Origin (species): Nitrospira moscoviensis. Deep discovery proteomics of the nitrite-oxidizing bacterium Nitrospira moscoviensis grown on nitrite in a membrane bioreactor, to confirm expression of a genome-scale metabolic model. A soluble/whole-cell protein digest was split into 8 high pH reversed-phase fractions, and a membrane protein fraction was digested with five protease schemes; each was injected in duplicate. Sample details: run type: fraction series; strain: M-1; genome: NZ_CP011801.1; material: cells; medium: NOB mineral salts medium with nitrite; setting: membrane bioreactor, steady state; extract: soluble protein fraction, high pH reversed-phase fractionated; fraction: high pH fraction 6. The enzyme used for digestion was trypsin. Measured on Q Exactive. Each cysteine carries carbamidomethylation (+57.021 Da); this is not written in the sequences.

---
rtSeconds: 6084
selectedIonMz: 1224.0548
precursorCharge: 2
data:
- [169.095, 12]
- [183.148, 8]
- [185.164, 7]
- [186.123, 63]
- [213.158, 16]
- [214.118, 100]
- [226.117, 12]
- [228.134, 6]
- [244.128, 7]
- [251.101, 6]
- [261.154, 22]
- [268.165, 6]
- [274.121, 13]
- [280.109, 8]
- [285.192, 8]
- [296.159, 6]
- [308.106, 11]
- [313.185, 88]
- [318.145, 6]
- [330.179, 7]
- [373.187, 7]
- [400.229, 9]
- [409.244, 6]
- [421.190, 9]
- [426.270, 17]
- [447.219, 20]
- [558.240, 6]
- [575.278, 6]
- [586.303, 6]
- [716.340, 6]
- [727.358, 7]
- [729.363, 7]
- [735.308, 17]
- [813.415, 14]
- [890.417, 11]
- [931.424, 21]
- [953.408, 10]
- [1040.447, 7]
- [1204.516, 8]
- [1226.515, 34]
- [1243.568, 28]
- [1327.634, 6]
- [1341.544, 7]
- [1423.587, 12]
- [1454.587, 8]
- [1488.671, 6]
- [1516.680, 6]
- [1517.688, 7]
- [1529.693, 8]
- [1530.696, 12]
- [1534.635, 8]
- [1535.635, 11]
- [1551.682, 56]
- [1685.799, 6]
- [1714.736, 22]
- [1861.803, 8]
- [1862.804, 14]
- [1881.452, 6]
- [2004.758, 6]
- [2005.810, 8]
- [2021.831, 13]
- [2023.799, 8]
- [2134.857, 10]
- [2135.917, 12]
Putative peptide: NVVLCFYPLDWSPVCQGENK + a sodium ion in place of a proton (+21.982 Da) (site open)
Probability correct: 0.90
Source protein: Peroxiredoxin (bcp2, A0A0K2GIB3) | Protein positions: 37-56 | Measured neutral mass: 2446.095 Da
Fragment assignments:
- int(VL-CO), 185.164
- a2, 186.123
- int(VL), 213.158
- b2, 214.118
- y2-NH3, 244.128
- int(LD(+21.98)), 251.101
- y2, 261.154
- int(LC), 274.121
- int(CF-CO), 280.109
- a3, 285.192
- b3-NH3, 296.159
- int(CF), 308.106
- b3, 313.185
- int(VLC), 373.187
- b4-NH3, 409.244
- int(LCF), 421.190
- b4, 426.270
- y4, 447.219
- y5, 575.278
- b5, 586.303
- b6-NH3, 716.340
- y6, 735.308
- y8, 931.424
- b10, 1243.568
- y11, 1341.544
- b12, 1516.680
- b12 M+1, 1517.688
- y13-NH3, 1534.635
- y13-NH3 M+1, 1535.635
- y13, 1551.682
- y14, 1714.736
- y15, 1861.803
- y15 M+1, 1862.804
- y16, 2021.831